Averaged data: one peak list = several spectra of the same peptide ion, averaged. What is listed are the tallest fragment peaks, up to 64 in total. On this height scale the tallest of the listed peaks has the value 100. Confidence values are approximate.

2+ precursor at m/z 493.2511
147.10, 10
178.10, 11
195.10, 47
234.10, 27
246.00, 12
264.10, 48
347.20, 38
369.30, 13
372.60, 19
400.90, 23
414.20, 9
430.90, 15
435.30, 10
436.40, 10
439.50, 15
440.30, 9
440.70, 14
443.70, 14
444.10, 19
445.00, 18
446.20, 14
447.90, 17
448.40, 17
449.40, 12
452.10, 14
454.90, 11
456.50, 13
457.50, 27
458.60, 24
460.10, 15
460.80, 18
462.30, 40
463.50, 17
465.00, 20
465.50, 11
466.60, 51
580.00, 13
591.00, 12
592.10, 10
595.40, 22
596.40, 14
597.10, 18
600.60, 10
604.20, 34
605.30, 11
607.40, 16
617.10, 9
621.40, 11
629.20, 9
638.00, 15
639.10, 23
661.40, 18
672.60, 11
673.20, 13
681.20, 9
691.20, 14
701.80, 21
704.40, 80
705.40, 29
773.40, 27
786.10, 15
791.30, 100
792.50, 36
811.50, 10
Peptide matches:
1. GHSLEDSIK | 99%
Bond coverage: 5 of 8 | Protein match: Probable phosphoribomutase (SPCC1840.05c, O74478) | Protein's organism: Schizosaccharomyces pombe | Stretches of unproven order: G1-H2, L4-E5, S7-I8
What each peak is: 147.10 -> y1, 195.10 -> b2, 264.10 -> b3-H2O, 347.20 -> y3, 462.30 -> y4, 704.40 -> y6, 705.40 -> y6 iso1, 773.40 -> y7-H2O, 791.30 -> y7

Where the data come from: organism=Schizosaccharomyces pombe. Fragmentation type: CID. MS2 resolution: low (0.5 m/z tolerance).